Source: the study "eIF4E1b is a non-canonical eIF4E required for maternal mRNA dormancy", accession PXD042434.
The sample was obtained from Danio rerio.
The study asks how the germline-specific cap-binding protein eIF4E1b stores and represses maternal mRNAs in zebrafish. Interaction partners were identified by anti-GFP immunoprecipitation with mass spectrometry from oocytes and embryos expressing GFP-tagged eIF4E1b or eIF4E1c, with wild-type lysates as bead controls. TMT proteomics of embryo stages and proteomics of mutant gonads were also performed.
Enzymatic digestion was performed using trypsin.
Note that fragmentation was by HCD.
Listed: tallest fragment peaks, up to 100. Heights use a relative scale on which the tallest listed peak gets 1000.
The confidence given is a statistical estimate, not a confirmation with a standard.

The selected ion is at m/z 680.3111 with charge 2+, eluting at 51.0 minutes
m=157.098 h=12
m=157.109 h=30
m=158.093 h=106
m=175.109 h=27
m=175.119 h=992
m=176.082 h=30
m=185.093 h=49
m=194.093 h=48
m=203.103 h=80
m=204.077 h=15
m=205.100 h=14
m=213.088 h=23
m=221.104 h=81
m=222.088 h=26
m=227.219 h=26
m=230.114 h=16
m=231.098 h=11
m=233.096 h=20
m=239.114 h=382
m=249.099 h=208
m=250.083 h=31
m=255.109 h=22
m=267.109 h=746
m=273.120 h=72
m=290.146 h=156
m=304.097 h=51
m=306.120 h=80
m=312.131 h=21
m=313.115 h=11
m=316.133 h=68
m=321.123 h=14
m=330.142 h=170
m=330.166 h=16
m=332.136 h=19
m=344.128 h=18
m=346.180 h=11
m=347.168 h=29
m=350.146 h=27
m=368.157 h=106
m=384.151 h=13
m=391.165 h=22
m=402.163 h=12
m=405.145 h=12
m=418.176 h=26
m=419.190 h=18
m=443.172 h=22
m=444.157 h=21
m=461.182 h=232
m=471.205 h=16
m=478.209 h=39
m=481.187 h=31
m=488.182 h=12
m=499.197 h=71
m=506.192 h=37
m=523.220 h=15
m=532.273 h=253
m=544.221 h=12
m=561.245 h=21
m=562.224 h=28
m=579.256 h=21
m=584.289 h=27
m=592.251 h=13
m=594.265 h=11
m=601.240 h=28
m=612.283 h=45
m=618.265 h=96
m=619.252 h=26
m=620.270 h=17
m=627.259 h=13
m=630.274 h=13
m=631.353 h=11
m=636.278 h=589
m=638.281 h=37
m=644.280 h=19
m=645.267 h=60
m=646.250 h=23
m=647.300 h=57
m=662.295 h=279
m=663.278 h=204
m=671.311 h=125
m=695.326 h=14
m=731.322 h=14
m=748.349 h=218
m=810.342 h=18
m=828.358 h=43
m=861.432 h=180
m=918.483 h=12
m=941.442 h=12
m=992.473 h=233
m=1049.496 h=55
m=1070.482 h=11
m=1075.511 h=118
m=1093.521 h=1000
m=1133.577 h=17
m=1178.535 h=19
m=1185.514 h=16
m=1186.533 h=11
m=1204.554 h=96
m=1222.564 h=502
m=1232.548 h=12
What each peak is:
175.119,y1
290.146,y2
419.190,y3
532.273,y4
647.300,y5
748.349,y6
861.432,y7
992.473,y8
1093.521,y9
1222.564,y10
267.109,b2
368.157,b3
499.197,b4
612.283,b5
828.358,b7
941.442,b8
1070.482,b9
1185.514,b10
157.109,y1-H2O
158.093,y1-NH3
273.120,y2-NH3
402.163,y3-NH3
630.274,y5-NH3
731.322,y6-NH3
1075.511,y9-H2O
1204.554,y10-H2O
249.099,b2-H2O
350.146,b3-H2O
481.187,b4-H2O
695.326,b6-H2O
810.342,b7-H2O
239.114,a2
471.205,a4
584.289,a5
671.311,precursor-H2O++
203.103,internal ET-CO
205.100,internal TM-CO
213.088,internal ET-H2O
231.098,internal ET
233.096,internal TM
330.166,internal ITD
346.180,internal TMI
Putative peptide: HETMITDLEDR (confidence 90%)
Modified residues: none
Calculated mass: 1358.6136 Da
Error: -4.4 ppm
Share of listed intensity explained: 68%
Bonds covered: 10 of 10
Protein: Myosin-9a isoform X1 (myh9a, A0A8M2BD16)
Protein positions: 1029-1039
Measured neutral mass: 1358.608 Da
Order not fixed by the main ion series: none